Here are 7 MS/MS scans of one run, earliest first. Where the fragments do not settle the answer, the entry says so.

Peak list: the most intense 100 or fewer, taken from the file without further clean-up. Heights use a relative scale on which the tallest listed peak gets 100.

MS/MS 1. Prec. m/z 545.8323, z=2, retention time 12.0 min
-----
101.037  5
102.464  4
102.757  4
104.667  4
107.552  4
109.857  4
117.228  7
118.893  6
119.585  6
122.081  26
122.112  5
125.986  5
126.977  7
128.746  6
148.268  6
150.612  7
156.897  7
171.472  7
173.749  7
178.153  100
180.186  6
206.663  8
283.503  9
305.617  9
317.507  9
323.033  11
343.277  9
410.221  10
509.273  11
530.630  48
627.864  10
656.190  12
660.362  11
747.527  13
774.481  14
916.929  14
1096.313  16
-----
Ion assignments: no assignments
Putative peptide: unassigned

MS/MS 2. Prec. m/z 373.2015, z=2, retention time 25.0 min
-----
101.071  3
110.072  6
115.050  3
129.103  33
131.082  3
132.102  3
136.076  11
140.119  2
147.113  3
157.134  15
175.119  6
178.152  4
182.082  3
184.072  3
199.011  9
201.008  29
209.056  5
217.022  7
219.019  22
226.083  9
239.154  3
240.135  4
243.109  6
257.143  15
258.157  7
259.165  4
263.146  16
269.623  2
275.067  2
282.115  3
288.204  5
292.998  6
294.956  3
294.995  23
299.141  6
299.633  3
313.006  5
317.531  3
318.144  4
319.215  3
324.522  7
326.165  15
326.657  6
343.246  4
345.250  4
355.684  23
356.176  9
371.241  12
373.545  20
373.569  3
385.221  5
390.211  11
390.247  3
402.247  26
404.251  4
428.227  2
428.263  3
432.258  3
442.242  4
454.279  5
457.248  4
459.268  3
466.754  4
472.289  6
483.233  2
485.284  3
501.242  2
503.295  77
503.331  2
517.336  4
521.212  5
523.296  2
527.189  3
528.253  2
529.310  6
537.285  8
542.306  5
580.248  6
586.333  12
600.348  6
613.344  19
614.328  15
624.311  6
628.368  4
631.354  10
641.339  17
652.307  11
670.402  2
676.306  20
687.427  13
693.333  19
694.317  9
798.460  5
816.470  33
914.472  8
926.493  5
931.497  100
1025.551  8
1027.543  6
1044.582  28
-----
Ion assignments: no assignments
Putative peptide: unassigned

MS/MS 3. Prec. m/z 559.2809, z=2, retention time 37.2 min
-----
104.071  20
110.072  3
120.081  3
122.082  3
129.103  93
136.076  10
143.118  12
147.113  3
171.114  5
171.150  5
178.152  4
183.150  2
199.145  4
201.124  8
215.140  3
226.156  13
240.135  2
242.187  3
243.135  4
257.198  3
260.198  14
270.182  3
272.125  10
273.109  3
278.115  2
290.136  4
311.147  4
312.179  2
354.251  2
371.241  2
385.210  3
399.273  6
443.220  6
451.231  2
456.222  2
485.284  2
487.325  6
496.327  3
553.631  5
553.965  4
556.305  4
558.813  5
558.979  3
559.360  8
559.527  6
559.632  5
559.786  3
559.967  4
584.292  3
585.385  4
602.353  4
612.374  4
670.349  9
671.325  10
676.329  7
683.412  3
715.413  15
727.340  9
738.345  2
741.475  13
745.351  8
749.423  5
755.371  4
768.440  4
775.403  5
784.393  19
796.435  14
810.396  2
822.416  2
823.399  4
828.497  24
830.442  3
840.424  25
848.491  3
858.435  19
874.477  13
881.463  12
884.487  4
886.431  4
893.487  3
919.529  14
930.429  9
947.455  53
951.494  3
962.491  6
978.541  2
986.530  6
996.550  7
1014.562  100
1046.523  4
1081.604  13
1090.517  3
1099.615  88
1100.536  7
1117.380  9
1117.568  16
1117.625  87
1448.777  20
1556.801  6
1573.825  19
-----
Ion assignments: [(312.18, "y2 +RH"), (443.22, "y3 +M"), (556.31, "y4 +I"), (670.35, "y5 +N"), (784.39, "y6 +N"), (947.46, "y7 +Y"), (1046.52, "y8 +V"), (171.11, "b2 +AV"), (962.49, "b8"), (930.43, "y7-NH3"), (143.12, "a2"), (1117.57, "p"), (110.07, "immonium H"), (136.08, "immonium Y")]
Putative peptide: AVYNNIMRH (0.90)
Modified residues: none
Precursor error: -2.3 ppm
Backbone bonds with an ion: 8 of 8

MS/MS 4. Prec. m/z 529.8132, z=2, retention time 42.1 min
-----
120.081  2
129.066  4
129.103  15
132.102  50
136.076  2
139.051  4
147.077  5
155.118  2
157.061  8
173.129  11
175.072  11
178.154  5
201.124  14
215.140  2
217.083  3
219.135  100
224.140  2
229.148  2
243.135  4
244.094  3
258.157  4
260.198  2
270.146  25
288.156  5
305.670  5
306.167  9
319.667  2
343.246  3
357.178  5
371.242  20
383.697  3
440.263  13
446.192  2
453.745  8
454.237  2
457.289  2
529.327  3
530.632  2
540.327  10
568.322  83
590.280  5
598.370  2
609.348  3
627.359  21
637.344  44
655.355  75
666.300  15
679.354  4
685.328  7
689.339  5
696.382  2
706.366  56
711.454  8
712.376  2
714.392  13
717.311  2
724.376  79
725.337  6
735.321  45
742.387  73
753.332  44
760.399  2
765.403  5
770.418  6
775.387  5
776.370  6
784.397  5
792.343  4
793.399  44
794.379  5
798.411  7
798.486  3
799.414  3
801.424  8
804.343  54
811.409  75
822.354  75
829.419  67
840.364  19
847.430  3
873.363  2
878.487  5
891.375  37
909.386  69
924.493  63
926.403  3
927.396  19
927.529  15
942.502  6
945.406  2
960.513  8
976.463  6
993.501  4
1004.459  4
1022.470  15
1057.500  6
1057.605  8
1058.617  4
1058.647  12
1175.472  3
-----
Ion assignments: no assignments
Putative peptide: not identified

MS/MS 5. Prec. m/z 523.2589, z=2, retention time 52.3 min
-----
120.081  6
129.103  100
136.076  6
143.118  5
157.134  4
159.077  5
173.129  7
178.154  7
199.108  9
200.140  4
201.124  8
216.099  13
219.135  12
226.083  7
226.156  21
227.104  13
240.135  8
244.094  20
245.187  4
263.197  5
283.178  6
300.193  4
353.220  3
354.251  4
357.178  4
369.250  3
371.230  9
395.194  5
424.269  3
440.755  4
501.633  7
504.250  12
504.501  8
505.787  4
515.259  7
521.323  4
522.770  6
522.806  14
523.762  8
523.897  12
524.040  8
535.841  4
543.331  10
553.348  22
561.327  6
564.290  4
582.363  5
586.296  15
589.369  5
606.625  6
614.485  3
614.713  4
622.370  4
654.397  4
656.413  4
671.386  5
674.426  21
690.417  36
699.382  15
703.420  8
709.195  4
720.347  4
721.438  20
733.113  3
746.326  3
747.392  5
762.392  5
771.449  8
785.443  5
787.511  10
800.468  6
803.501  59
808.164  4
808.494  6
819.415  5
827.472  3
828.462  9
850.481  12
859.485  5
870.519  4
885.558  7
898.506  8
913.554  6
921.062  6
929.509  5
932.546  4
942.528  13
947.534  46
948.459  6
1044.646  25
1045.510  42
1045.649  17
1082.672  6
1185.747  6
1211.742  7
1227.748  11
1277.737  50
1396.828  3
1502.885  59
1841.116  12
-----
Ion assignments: no assignments
Putative peptide: none found
Some peaks fit a peptide that may have been co-isolated: NEITRLTTV, charge 2, m/z 523.80; its peaks: y2 219.14, b2 244.09, b3 357.18, y5 589.37, y6 690.42, y7 803.50, b7 828.46, b8 929.51, y8 932.55

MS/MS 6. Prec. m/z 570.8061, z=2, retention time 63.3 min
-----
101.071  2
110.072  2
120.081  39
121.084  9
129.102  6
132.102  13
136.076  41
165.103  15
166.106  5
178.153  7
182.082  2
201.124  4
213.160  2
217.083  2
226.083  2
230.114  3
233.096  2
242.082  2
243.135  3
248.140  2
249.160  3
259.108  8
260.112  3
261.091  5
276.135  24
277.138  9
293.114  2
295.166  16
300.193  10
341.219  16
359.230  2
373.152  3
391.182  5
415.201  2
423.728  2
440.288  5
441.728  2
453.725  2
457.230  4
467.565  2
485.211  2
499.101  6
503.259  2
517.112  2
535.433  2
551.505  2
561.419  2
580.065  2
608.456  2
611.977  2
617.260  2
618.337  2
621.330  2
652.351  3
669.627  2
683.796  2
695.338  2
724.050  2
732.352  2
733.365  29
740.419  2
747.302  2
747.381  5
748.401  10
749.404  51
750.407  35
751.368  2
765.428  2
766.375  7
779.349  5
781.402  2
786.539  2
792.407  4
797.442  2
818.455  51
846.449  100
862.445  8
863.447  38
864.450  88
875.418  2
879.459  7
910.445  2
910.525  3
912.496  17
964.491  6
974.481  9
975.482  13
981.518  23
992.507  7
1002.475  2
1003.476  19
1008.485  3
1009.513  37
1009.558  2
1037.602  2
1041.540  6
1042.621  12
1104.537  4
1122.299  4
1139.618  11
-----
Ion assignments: [(132.10, "y1 +I"), (295.17, "y2 +Y"), (765.43, "y6"), (912.50, "y7 +F"), (1041.54, "y8 +E"), (733.37, "b6"), (846.45, "b7 +L"), (423.73, "b7^2"), (1009.51, "b8 +Y"), (748.40, "y6-NH3"), (201.12, "a2"), (818.46, "a7"), (981.52, "a8"), (120.08, "immonium F"), (136.08, "immonium Y"), (121.08, "immonium F+i")]
Putative peptide: VEFRSNLYI (0.95)
Modified residues: none
Precursor error: +0.1 ppm
Backbone bonds with an ion: 6 of 8

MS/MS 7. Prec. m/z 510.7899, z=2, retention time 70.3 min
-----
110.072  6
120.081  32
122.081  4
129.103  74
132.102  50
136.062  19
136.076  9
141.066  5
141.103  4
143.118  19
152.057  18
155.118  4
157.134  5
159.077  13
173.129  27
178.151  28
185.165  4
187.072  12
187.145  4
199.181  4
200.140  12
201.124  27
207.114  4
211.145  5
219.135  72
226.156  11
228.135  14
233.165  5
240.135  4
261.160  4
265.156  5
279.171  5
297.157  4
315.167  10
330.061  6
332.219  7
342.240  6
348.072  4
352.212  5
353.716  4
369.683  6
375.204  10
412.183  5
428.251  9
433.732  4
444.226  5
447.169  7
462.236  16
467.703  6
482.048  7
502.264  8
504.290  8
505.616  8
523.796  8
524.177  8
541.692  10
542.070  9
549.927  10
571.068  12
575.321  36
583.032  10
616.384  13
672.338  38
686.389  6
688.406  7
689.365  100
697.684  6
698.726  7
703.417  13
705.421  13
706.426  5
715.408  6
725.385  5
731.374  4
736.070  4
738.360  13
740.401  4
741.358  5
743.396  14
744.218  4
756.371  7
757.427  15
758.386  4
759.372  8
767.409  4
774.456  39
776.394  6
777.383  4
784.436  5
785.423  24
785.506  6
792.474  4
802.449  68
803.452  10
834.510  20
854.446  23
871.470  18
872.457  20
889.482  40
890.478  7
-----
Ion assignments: [(132.10, "y1 +I"), (219.14, "y2 +S"), (332.22, "y3 +I"), (228.14, "b2 +NL"), (315.17, "b3 +S"), (462.24, "b4 +F"), (575.32, "b5 +I"), (689.37, "b6 +N"), (802.45, "b7 +I"), (889.48, "b8 +S"), (201.12, "y2-H2O"), (428.25, "y4-H2O"), (688.41, "y6-H2O"), (297.16, "b3-H2O"), (444.23, "b4-H2O"), (672.34, "b6-NH3"), (784.44, "b7-H2O"), (785.42, "b7-NH3"), (871.47, "b8-H2O"), (872.46, "b8-NH3"), (200.14, "a2"), (774.46, "a7"), (233.17, "int FI-CO"), (261.16, "int FI"), (375.20, "int FIN"), (120.08, "immonium F"), (803.45, "b7+i"), (890.48, "b8+i")]
Putative peptide: NLSFINISI (0.95)
Modified residues: none
Precursor error: +0.1 ppm
Backbone bonds with an ion: 7 of 8

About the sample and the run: In terms of species, the sample is from Homo sapiens. Sample details: strain: ECN90 beta-cell line; material: pancreatic beta cells; treatment: interferon-alpha; fraction: odd HPLC fractions pool. The peptides were analyzed without enzymatic digestion. Source instrument: Q Exactive HF.